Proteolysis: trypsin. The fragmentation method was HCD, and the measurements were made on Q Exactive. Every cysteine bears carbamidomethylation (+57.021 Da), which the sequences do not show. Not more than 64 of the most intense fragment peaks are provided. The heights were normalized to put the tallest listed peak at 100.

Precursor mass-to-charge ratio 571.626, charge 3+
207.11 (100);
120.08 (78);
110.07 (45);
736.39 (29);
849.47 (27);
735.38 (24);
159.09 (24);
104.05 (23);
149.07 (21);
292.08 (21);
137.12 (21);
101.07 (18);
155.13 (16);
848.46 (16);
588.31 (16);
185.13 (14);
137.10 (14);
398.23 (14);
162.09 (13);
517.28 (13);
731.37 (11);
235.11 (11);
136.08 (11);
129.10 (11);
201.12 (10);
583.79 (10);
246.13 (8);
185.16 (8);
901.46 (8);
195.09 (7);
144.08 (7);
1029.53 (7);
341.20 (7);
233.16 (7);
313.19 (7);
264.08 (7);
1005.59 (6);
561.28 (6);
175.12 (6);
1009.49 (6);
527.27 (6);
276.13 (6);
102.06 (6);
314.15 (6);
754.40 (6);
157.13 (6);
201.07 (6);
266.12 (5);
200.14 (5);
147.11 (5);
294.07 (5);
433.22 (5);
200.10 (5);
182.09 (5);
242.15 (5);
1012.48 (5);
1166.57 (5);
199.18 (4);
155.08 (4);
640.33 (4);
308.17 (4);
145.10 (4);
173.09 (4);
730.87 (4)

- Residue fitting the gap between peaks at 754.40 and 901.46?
  Observed difference: 147.06. Matching residue: phenylalanine (F). Residue mass: 147.07.

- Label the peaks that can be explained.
  155.13 = y1 +K[Label:13C(6)15N(2)] | 341.20 = y2 +W | 398.23 = y3 +G | 527.27 = y4 +E | 754.40 = y6 +NL | 901.46 = y7 +F | 1029.53 = y8 +Q | 1166.57 = y9 +H | 583.79 = y9++ | 640.33 = y10++ +I | 235.11 = b2 +SF | 137.12 = y1-H2O | 736.39 = y6-H2O | 730.87 = y12-H2O++ | 731.37 = y12-NH3++ | 207.11 = a2 | 157.13 = int AI-CO | 185.13 = int AI | 200.10 = int QA | 266.12 = int HQ | 276.13 = int FQ | 313.19 = int QAI | 101.07 = imm. Q | 102.06 = imm. E | 110.07 = imm. H | 120.08 = imm. F | 159.09 = imm. W

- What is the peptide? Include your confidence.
  1) SFQAIHQFNLEGWK[Label:13C(6)15N(2)]: 99%

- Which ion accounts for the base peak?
  The ion a2 gives the peak at m/z 207.11; it corresponds to the first 2 residues (SF), charge 1+, minus CO.

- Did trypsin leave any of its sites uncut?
  No site was missed.